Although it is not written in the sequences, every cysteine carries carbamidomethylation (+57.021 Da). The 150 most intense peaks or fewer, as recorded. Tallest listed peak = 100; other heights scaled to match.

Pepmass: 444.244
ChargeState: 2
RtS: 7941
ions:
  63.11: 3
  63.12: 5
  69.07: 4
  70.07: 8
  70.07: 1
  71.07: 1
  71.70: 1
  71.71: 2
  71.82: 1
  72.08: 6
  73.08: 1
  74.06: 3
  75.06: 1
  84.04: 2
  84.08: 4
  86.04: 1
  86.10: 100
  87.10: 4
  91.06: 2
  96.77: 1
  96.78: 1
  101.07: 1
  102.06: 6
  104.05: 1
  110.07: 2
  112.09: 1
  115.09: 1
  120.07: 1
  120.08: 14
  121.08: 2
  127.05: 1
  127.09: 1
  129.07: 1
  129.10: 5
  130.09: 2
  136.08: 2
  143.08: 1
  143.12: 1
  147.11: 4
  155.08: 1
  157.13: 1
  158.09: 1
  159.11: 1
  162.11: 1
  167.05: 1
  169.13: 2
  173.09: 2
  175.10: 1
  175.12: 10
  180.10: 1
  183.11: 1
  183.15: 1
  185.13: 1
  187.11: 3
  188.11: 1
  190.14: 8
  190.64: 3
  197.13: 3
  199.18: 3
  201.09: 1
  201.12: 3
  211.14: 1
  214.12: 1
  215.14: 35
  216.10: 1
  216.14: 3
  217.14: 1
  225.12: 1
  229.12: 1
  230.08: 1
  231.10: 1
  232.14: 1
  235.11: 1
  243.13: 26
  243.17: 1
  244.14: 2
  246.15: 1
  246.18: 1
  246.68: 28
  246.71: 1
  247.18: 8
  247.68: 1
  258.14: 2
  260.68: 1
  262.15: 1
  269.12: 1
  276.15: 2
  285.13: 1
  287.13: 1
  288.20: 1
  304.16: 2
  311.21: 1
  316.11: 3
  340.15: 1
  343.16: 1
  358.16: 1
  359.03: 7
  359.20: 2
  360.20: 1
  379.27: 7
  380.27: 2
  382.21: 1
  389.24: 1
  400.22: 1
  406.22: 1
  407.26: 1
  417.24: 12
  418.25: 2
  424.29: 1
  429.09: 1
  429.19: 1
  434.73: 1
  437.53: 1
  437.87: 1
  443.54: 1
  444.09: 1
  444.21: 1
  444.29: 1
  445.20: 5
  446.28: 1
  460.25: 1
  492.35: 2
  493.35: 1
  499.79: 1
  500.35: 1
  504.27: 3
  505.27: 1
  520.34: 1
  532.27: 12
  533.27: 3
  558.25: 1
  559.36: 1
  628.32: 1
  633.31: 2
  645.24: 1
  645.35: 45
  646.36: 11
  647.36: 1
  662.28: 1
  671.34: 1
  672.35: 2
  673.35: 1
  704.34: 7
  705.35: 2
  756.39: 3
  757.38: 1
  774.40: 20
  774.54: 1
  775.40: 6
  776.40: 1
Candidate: IELDLER, probability 0.99
Modifications: none | Elemental formula: C38H66N10O14 | Intensity explained: 59% | Cleavages seen: 6 of 6 | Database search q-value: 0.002
Interpreted peaks:
m/z 175.12: y(1)
m/z 304.16: y(2)
m/z 417.24: y(3)
m/z 532.27: y(4)
m/z 645.35: y(5)
m/z 774.40: y(6)
m/z 243.13: b(2)
m/z 158.09: y(1)-NH3
m/z 287.13: y(2)-NH3
m/z 400.22: y(3)-NH3
m/z 628.32: y(5)-NH3
m/z 756.39: y(6)-H2O
m/z 225.12: b(2)-H2O
m/z 215.14: a(2)
m/z 201.12: int LD-CO
m/z 229.12: int LD
m/z 340.15: int ELD-H2O
m/z 358.16: int ELD
m/z 84.04: immonium E-H2O
m/z 86.10: immonium L/I
m/z 102.06: immonium E
m/z 112.09: immonium R-NH3
m/z 87.10: immonium L/I+i
m/z 216.14: a(2)+i
m/z 244.14: b(2)+i
m/z 418.25: y(3)+i
m/z 533.27: y(4)+i
m/z 646.36: y(5)+i
m/z 647.36: y(5)+2i
m/z 775.40: y(6)+i
m/z 776.40: y(6)+2i

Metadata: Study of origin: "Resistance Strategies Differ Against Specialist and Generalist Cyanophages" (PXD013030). Proteins extracted in 2% SDC with sonication, reduced, alkylated and digested twice with trypsin, desalted on C18 tips; label-free reverse-phase nanoLC (180 min gradient) on a Q Exactive Plus, positive mode, top-10 HCD. The digest was prepared with trypsin. Method used for fragmentation: HCD.